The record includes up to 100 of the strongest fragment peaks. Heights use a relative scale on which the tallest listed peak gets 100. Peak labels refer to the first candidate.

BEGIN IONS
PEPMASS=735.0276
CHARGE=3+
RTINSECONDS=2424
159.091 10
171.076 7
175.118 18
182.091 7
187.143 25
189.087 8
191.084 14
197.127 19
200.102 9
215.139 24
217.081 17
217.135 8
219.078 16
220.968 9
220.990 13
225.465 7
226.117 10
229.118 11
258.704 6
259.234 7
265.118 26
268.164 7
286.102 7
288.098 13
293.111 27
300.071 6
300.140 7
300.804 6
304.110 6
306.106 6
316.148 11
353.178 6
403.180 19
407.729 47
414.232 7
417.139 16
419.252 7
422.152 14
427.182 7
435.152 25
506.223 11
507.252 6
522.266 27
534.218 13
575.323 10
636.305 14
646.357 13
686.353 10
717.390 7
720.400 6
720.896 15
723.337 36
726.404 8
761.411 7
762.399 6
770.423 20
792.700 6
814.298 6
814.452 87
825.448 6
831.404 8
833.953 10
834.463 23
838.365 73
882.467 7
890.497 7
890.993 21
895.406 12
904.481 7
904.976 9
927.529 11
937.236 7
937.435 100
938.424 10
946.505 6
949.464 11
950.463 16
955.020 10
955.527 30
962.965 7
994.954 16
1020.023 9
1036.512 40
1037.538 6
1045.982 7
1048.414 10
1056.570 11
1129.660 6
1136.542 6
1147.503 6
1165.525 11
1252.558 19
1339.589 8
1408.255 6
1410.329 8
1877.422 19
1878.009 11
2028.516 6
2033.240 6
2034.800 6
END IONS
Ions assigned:
* 575.323 = y5
* 646.357 = y6
* 717.390 = y7
* 814.452 = y8
* 407.729 = y8^2+
* 927.529 = y9
* 1056.570 = y10
* 895.406 = y16^2+
* 994.954 = y18^2+
* 215.139 = b2
* 414.232 = b4
* 1048.414 = b9
* 1147.503 = b10
* 950.463 = y17-H2O^2+
* 962.965 = y18-CH4SO^2+
* 197.127 = b2-H2O
* 268.164 = b3-H2O
* 187.143 = a2
Possible identities:
1. ITAQENDM[Oxidation]EVELPAAANSRK (confidence 0.90)
Modified residues: oxidation on M8
Formula: C90H151N27O35S
Error: +1.0 ppm
Explained intensity: 23%
Cleavages seen: 9 of 19
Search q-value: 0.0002
Organism: Homo sapiens
Apparently also in the isolation window: MSSEVVDSNPYSR [z=2] - y1 175.118, b2 219.078, b4 435.152, y4 522.266, b5 534.218, y5 636.305, y6 723.337, y7 838.365, y8 937.435

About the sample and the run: Organism: Homo sapiens. The sample was digested using trypsin. The peptide ions were fragmented by HCD; the mass spectrometer was Q Exactive HF-X.